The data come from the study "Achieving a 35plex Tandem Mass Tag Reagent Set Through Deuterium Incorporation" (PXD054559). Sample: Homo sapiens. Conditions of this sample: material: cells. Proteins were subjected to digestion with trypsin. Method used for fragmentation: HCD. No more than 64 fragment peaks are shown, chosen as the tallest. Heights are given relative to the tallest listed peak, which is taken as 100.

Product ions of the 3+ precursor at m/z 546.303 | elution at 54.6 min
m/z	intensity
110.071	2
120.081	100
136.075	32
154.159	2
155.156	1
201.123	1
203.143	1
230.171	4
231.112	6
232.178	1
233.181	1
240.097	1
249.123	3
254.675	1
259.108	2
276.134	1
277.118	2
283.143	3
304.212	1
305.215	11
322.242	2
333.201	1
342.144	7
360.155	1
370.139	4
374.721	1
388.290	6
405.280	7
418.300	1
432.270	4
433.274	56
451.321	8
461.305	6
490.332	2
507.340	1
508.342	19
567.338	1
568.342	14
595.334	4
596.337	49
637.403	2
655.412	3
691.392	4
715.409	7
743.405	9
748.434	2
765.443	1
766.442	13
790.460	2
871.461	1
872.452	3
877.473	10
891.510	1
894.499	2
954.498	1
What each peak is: none made
Candidates: none found